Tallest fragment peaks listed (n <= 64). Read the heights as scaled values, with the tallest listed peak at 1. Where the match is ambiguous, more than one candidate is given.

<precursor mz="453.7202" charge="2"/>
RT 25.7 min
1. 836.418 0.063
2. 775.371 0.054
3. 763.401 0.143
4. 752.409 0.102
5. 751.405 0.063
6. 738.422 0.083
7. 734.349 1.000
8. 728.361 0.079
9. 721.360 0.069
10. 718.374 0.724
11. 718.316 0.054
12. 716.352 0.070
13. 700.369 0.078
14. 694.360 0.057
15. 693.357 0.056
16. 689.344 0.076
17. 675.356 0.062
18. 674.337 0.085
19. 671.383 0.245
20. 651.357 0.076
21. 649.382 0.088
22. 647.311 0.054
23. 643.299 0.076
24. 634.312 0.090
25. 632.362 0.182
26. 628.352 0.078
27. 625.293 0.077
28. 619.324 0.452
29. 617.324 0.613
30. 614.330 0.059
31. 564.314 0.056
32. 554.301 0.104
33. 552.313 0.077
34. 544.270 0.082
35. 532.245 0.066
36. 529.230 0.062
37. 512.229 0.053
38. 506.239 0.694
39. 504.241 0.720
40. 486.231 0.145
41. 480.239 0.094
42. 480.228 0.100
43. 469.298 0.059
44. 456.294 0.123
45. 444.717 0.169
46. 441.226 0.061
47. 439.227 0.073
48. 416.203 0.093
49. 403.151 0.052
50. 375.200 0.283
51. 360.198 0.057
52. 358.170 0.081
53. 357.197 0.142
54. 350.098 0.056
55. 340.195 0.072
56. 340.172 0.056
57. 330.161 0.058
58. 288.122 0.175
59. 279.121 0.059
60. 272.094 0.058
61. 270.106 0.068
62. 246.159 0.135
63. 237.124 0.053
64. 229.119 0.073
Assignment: ATDIMEAR (prob. 90%)
Mods: none
Precursor mass error: -2.0 ppm
Explained intensity: 34%
Cleavages seen: 5 of 7
Measured neutral mass: 905.426 Da
Order not fixed by the main ion series: A1-T2, A7-R8
Annotated peaks:
1. 836.418 0.063 = unknown
2. 775.371 0.054 = unknown
3. 763.401 0.143 = unknown
4. 752.409 0.102 = unknown
5. 751.405 0.063 = unknown
6. 738.422 0.083 = unknown
7. 734.349 1.000 = y6
8. 728.361 0.079 = unknown
9. 721.360 0.069 = unknown
10. 718.374 0.724 = unknown
11. 718.316 0.054 = unknown
12. 716.352 0.070 = y6-H2O
13. 700.369 0.078 = unknown
14. 694.360 0.057 = unknown
15. 693.357 0.056 = unknown
16. 689.344 0.076 = unknown
17. 675.356 0.062 = unknown
18. 674.337 0.085 = unknown
19. 671.383 0.245 = unknown
20. 651.357 0.076 = unknown
21. 649.382 0.088 = unknown
22. 647.311 0.054 = unknown
23. 643.299 0.076 = unknown
24. 634.312 0.090 = unknown
25. 632.362 0.182 = unknown
26. 628.352 0.078 = unknown
27. 625.293 0.077 = unknown
28. 619.324 0.452 = y5
29. 617.324 0.613 = unknown
30. 614.330 0.059 = unknown
31. 564.314 0.056 = unknown
32. 554.301 0.104 = unknown
33. 552.313 0.077 = unknown
34. 544.270 0.082 = unknown
35. 532.245 0.066 = b5
36. 529.230 0.062 = unknown
37. 512.229 0.053 = unknown
38. 506.239 0.694 = y4
39. 504.241 0.720 = unknown
40. 486.231 0.145 = unknown
41. 480.239 0.094 = unknown
42. 480.228 0.100 = unknown
43. 469.298 0.059 = unknown
44. 456.294 0.123 = unknown
45. 444.717 0.169 = prec-H2O^2+
46. 441.226 0.061 = unknown
47. 439.227 0.073 = unknown
48. 416.203 0.093 = unknown
49. 403.151 0.052 = unknown
50. 375.200 0.283 = y3
51. 360.198 0.057 = unknown
52. 358.170 0.081 = y3-NH3
53. 357.197 0.142 = unknown
54. 350.098 0.056 = unknown
55. 340.195 0.072 = unknown
56. 340.172 0.056 = unknown
57. 330.161 0.058 = unknown
58. 288.122 0.175 = b3
59. 279.121 0.059 = unknown
60. 272.094 0.058 = unknown
61. 270.106 0.068 = b3-H2O
62. 246.159 0.135 = y2
63. 237.124 0.053 = unknown
64. 229.119 0.073 = unknown

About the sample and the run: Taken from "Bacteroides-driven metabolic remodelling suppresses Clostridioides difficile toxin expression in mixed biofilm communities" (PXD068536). The sample comes from Phocaeicola dorei CL02T00C15. Experimental condition: strain: CL02T00C15; medium: SAB+ broth. For digestion, trypsin was used. The peptides were measured on timsTOF Pro.